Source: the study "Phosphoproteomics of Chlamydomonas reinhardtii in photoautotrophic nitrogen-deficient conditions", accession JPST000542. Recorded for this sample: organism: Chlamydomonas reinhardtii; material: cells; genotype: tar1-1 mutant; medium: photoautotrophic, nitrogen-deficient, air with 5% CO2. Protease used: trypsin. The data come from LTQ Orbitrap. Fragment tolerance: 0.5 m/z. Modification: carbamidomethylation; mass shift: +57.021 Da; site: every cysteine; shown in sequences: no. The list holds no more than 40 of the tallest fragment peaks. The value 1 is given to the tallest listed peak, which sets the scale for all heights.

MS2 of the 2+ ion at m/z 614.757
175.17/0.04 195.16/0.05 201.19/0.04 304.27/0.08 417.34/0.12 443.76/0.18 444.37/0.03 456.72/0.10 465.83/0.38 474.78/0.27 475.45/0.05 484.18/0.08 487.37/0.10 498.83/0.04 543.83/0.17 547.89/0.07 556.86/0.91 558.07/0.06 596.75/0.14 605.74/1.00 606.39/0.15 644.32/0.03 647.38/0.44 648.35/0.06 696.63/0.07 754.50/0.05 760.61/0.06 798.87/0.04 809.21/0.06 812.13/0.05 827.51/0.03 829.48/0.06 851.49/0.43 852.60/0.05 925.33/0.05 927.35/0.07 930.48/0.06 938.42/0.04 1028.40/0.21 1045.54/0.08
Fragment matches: 175.17 = y(1)+, 304.27 = y(2)+, 417.34 = y(3)+, 647.38 = y(5)+, 760.61 = y(6)+, 927.35 = y(7)+, 1028.40 = y(8)+, 201.19 = b(2)+, 925.33 = b(8)+, 829.48 = y(7)-H3PO4+, 930.48 = y(8)-H3PO4+, 465.83 = y(8)-H3PO4++, 484.18 = b(5)-H3PO4+, 827.51 = b(8)-H3PO4+, 605.74 = parent-H2O++, 648.35 = y(5)+ 13C
Candidate sequences:
- AETS[Phospho]LDDIER | 0.90
- AET[Phospho]SLDDIER | 0.05
The fragments leave the site open.
Mods: phosphorylation on S4
Calculated mass: 1227.5020 Da
Explained intensity: 46%
Bond coverage: 7 of 9
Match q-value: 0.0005
Stretches of unproven order: A1-E2